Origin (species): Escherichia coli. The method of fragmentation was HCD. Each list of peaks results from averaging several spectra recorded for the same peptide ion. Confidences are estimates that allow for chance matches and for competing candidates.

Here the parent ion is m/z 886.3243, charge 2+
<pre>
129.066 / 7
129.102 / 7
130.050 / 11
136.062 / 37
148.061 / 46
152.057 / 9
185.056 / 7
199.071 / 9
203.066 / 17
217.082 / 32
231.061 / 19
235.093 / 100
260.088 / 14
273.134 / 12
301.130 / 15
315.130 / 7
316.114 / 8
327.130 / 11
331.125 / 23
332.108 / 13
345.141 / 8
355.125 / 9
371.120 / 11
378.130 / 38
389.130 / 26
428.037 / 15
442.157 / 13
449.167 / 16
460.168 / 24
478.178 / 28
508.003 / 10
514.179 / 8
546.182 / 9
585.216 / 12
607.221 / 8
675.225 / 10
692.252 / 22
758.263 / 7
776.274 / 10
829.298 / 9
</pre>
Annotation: 148.061 is y1 +E, 235.093 is y2 +S, 478.178 is y5 +AGD, 607.221 is y6 +E, 231.061 is b2 +DD, 378.130 is b3 +F, 449.167 is b4 +A, 692.252 is b6 +NE, 130.050 is y1-H2O, 217.082 is y2-H2O, 332.108 is y3-H2O, 389.130 is y4-H2O, 460.168 is y5-H2O, 546.182 is b5-NH3, 675.225 is b6-NH3, 776.274 is b7-NH3, 203.066 is a2, 129.066 is int(AG), 260.088 is int(GDS), 315.130 is int(ANE), 316.114 is int(DAE), 327.130 is int(NET-H2O), 331.125 is int(AGDS), 345.141 is int(NET)
Peptide: DDFANETADDAEAGDSE
Confidence: almost certain, 99%
Competing matches: n/a
Theoretical neutral mass: 1770.6340 Da | Bonds covered: 8 of 16 | Organism: Escherichia coli | Order not fixed by the main ion series: N5-E6, T7-A11, A13-D15